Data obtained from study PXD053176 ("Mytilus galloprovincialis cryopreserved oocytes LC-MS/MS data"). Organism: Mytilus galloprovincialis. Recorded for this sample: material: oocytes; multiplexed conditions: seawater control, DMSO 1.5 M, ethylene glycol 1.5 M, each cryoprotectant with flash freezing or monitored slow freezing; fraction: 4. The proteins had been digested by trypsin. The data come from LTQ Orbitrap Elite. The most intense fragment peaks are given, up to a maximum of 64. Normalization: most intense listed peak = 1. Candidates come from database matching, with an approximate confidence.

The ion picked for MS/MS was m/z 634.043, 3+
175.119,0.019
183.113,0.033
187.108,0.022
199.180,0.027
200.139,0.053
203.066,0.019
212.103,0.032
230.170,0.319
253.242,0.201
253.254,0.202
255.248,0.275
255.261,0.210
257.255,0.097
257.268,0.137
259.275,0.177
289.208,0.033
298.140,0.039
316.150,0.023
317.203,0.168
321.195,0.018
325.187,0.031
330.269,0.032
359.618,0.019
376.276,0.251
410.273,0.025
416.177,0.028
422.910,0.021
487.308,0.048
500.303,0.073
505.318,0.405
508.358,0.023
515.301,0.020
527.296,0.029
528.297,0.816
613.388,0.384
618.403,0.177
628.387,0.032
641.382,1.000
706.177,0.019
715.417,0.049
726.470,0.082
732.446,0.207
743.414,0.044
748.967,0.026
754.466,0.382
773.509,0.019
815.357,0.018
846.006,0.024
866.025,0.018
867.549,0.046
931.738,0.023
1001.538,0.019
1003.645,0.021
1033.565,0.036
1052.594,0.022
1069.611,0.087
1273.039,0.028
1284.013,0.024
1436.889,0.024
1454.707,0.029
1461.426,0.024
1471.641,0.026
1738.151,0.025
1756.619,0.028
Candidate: [TMT6plex]-SPNIILSDVNIEK[TMT6plex] [confident, 99%]
Monoisotopic mass: 1899.1083 Da; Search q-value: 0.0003; Protein match: aldehyde dehydrogenase (NAD(+)) (MGAL_10B044664, A0A8B6CHV9); Protein's organism: Mytilus galloprovincialis; Residues the ladder does not order: P2-N3, S7-D8
Labelled peaks:
203.066: internal-SD
212.103: internal-PN
230.170: tag ion
289.208: a1
298.140: internal-LSD-H2O
316.150: internal-LSD
317.203: b1
325.187: internal-PNI
376.276: y1
416.177: internal-SDVN
487.308: y2-H2O
500.303: a3
505.318: y2
528.297: b3
613.388: a4
618.403: y3
641.382: b4
715.417: y4-NH3
726.470: a5
732.446: y4
754.466: b5
867.549: b6
1033.565: y7
1069.611: b8